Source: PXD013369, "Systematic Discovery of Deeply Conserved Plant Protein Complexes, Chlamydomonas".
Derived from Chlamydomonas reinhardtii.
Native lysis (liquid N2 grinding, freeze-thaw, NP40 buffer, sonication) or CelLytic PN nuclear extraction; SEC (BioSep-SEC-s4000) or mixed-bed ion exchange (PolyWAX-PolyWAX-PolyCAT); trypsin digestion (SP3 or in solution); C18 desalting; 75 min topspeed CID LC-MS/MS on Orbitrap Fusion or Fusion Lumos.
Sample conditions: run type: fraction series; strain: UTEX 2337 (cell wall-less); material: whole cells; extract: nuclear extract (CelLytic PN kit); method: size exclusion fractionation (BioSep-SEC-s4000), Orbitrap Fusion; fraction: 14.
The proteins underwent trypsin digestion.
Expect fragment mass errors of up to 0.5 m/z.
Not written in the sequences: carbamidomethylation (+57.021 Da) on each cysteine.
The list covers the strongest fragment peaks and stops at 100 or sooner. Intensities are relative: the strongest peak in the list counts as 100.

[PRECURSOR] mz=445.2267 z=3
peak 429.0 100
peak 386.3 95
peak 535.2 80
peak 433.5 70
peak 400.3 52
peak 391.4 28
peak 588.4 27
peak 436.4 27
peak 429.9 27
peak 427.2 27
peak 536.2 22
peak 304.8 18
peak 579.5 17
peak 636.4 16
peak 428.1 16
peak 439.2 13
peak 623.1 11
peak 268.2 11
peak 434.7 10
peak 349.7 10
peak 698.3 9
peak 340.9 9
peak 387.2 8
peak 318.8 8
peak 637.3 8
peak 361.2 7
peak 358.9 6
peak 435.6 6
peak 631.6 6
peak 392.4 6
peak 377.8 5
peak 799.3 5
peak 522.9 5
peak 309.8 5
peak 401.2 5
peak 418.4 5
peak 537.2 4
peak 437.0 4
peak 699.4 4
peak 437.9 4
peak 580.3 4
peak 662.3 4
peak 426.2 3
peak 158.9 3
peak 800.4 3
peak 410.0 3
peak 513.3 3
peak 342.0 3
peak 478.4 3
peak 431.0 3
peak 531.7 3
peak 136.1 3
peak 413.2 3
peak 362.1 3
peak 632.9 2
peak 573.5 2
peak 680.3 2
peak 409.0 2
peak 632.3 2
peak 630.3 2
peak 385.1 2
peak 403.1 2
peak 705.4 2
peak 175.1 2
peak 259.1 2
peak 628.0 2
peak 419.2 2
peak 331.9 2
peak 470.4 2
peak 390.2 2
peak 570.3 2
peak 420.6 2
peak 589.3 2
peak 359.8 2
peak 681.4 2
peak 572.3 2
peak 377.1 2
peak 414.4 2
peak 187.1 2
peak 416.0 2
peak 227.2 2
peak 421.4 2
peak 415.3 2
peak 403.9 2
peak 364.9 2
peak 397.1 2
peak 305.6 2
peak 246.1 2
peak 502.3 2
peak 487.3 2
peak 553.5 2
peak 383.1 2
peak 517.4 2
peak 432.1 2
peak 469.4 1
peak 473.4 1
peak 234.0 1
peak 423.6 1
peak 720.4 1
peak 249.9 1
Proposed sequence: ASLHNLYSSWR (high, 99%)
Chemical formula: C60H88N18O17 | Matched intensity: 32% | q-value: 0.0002 | Organism: Chlamydomonas reinhardtii
Annotated peaks:
175.1  y1
361.2  y2
535.2  y4
268.2  y4++
698.3  y5
349.7  y5++
588.4  y9++
409.0  b4
636.4  b6
318.8  b6++
799.3  b7
400.3  b7++
434.7  b8-H2O++
439.2  parent-H2O+++
136.1  imm. Y
536.2  y4 13C
637.3  b6 13C
699.4  y5 13C
800.4  b7 13C